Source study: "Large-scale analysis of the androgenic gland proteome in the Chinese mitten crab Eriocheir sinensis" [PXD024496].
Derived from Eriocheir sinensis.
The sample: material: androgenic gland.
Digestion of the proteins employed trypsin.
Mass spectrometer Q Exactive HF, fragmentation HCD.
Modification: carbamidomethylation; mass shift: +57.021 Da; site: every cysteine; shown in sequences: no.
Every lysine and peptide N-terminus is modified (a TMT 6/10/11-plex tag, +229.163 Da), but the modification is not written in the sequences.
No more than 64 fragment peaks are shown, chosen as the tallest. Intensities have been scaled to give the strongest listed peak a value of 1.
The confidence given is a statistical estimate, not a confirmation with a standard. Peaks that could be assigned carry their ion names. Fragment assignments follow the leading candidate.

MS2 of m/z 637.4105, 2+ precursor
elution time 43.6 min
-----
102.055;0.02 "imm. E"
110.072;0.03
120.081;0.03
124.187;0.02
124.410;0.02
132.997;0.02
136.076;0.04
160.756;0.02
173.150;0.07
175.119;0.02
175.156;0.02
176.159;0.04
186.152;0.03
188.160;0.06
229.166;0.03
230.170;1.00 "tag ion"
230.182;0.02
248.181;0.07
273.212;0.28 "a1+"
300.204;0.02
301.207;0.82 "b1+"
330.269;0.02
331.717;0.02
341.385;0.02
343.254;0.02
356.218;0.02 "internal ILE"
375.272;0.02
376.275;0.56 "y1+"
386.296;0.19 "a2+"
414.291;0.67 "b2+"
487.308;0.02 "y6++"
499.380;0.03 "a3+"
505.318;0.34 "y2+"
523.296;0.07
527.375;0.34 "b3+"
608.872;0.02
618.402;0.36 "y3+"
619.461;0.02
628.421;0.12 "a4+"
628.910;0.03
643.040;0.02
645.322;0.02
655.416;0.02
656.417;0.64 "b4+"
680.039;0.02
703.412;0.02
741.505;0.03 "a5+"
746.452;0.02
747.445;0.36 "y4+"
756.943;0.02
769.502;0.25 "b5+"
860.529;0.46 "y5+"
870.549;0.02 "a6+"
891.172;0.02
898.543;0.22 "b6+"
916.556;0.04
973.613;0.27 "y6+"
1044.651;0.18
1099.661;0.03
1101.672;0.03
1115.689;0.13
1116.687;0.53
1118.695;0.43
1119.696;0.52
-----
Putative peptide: AILEIEK
Probability correct: 95%
Also possible: none
Modified residues: only the fixed ones
Molecular formula: C53[13C]8H106N10[15N]2O16
Monoisotopic mass: 1272.8059 Da
Precursor error: +0.4 ppm
Bonds covered: 6 of 6